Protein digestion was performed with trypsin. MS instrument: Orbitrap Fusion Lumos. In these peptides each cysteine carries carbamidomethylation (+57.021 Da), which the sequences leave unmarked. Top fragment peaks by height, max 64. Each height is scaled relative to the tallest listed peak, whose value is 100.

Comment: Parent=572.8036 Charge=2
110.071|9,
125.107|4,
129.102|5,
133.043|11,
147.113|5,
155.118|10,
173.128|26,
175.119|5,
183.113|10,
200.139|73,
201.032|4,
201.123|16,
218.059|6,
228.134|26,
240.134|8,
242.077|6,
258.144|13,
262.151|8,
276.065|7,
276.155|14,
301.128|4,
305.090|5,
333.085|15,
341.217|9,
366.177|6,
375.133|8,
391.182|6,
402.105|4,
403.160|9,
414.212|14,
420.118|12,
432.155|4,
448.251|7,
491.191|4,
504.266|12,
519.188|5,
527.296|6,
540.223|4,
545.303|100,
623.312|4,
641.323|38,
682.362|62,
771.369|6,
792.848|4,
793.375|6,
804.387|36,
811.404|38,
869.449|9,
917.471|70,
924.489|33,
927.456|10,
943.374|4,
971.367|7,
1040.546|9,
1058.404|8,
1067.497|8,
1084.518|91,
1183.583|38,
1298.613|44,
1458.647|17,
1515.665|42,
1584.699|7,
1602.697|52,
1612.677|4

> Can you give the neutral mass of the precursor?
Multiplying (m/z − 1.00728) by 2 gives a neutral mass of 1143.593 Da.

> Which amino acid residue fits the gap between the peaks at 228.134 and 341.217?
gap=113.083; residue=leucine or isoleucine (L/I); residue mass=113.084

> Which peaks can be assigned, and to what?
{"y1 +K": 147.113, "y2 +E": 276.155, "y3 +D": 391.182, "y4 +L": 504.266, "y5 +H": 641.323, "y6 +Y": 804.387, "y7 +L": 917.471, "b2 +NI": 228.134, "b3 +L": 341.217, "b7": 869.449, "y1-H2O": 129.102, "y2-H2O": 258.144, "y5-H2O": 623.312, "a2": 200.139, "int. HLD": 366.177, "int. LYH": 414.212, "int. ILYH": 527.296, "imm H": 110.071}

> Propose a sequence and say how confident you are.
NILYHLDEK [99%]

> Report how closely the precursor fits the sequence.
Error +0.2 ppm vs. calculated m/z 572.8035.

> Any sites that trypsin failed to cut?
No, none.